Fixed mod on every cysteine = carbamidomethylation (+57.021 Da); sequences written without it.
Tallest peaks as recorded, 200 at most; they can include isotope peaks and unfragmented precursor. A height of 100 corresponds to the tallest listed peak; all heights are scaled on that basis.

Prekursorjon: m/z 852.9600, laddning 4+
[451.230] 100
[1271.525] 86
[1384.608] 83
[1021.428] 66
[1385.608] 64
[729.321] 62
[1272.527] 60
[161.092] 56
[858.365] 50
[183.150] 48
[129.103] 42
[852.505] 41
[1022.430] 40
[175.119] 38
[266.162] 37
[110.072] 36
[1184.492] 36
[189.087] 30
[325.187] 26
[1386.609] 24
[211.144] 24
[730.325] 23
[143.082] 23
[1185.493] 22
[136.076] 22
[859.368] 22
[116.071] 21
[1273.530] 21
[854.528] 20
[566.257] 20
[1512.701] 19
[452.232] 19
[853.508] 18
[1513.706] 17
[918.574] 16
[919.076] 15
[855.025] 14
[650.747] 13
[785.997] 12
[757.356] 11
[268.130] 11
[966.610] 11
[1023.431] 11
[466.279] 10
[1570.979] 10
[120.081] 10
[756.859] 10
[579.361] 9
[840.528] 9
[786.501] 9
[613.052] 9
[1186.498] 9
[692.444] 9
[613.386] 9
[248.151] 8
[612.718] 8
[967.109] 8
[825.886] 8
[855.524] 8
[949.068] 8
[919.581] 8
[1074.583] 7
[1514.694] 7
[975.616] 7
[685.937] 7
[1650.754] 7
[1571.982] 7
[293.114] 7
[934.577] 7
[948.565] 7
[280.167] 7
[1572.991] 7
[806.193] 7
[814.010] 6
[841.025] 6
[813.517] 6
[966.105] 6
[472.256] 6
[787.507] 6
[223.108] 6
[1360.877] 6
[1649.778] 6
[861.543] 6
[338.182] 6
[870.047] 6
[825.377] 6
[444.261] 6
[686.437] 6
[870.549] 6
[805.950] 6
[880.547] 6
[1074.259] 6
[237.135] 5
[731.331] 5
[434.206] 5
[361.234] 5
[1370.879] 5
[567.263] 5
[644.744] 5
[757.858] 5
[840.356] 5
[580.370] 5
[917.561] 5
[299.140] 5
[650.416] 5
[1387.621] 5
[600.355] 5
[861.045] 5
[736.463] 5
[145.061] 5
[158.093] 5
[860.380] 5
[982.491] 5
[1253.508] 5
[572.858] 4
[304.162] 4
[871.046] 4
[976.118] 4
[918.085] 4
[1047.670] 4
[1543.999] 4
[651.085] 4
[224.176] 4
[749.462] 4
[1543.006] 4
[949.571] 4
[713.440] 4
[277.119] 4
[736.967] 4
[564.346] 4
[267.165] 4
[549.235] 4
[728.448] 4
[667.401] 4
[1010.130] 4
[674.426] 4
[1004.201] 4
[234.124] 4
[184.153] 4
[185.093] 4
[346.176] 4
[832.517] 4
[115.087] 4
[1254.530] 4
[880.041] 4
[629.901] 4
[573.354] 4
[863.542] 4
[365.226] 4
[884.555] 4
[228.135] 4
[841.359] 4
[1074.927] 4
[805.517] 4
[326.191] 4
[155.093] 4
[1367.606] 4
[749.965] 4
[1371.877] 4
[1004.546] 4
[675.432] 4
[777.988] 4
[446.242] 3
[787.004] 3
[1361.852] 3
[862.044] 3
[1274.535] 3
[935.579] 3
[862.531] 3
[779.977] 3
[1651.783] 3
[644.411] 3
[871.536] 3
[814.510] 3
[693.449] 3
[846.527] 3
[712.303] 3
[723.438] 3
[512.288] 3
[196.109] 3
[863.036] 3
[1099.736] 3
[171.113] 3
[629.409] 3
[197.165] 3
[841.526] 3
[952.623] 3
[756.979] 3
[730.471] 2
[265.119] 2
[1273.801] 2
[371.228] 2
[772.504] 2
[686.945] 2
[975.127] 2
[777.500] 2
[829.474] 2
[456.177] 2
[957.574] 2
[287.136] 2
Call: TSPLNFKKRLFLLTVHKLSYYEYDFER selected as M+1 (confidence 90%)
PTMs: none | Molecular formula: C162H243N39O42 | Monoisotopic mass: 3406.8078 Da | Matched intensity: 63% | Species: Homo sapiens | Neutral mass: 3407.811 Da (M+1 peak) | Stretches of unproven order: T1-S2, P3-L12, T14-V15
Matched peaks: 175.119 [y_1], 304.162 [y_2], 451.230 [y_3], 566.257 [y_4], 729.321 [y_5], 858.365 [y_6], 1021.428 [y_7], 1184.492 [y_8], 1271.525 [y_9], 1384.608 [y_10], 1512.701 [y_11], 756.859 [y_11^2], 825.377 [y_12^2], 189.087 [b_2], 723.438 [b_12^2], 779.977 [b_13^2], 880.041 [b_15^2], 948.565 [b_16^2], 158.093 [y_1-NH3], 287.136 [y_2-NH3], 434.206 [y_3-NH3], 549.235 [y_4-NH3], 840.356 [y_6-H2O], 1253.508 [y_9-H2O], 268.130 [b_3-H2O], 161.092 [a_2], 183.150 [internal PL-CO], 185.093 [internal SP], 211.144 [internal PL], 228.135 [internal LN], 237.135 [internal VH], 265.119 [internal YE-CO], 266.162 [internal HK], 277.119 [internal FE], 293.114 [internal YE], 325.187 [internal PLN], 338.182 [internal TVH], 456.177 [internal YYE], 466.279 [internal TVHK], 472.256 [internal PLNF], 600.355 [internal PLNFK], 728.448 [internal PLNFKK], 110.072 [immonium H], 120.081 [immonium F], 136.076 [immonium Y], 184.153 [internal PL-CO iso1], 267.165 [internal HK iso1], 326.191 [internal PLN iso1], 452.232 [y_3 iso1], 567.263 [y_4 iso1], 730.325 [y_5 iso1], 731.331 [y_5 iso2], 757.356 [y_11^2 iso1], 757.858 [y_11^2 iso2], 825.886 [y_12^2 iso1], 841.359 [y_6-H2O iso1], 859.368 [y_6 iso1], 880.547 [b_15^2 iso1], 949.068 [b_16^2 iso1], 949.571 [b_16^2 iso2], 1022.430 [y_7 iso1], 1023.431 [y_7 iso2], 1185.493 [y_8 iso1], 1186.498 [y_8 iso2], 1272.527 [y_9 iso1], 1273.530 [y_9 iso2], 1274.535 [y_9 iso3], 1385.608 [y_10 iso1], 1386.609 [y_10 iso2], 1387.621 [y_10 iso3], 1513.706 [y_11 iso1]

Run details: Species of origin: Homo sapiens. Proteins were proteolysed with trypsin. Acquired with HCD fragmentation.